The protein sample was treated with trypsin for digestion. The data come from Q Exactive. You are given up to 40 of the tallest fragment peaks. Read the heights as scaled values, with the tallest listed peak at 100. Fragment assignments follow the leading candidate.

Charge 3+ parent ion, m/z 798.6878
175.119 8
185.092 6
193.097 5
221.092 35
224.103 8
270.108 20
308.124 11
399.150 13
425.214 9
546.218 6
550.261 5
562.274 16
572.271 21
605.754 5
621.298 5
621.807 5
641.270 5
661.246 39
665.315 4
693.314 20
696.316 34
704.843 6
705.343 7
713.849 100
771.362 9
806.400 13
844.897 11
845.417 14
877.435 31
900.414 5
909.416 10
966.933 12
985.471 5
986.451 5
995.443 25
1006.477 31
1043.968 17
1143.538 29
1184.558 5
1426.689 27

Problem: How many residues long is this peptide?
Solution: The peptide is 21 residues long.

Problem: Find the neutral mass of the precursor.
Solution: That works out to 2393.042 Da: (m/z − 1.00728) × 3.

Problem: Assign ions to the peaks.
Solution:
y12(2+) 713.85
internal PGDEFD 661.25
b2 221.09
y18(3+) 696.32
y8 1006.48
y7 877.44
y9 1143.54
y12 1426.69
y17(2+) 995.44
y9(2+) 572.27
internal PGD 270.11
y5 693.31
y18(2+) 1043.97
y4 562.27
internal PGDE 399.15
y6 806.40
y16(2+) 966.93
y14(2+) 844.90
b3 308.12
y15(2+) 909.42
y3 425.21
y13(2+) 771.36
y1 175.12
y12-18(2+) iso1 705.34
y12-18(2+) 704.84
internal SP 185.09
internal PGDEF 546.22
y15-18(2+) 900.41
a2 193.10
internal PSVHEA 621.30
y10(2+) 621.81
internal PSVHE 550.26
y11(2+) 665.32

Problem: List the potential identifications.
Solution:
1. YGSPGDEFDPSVHEALMHSYR (very strong)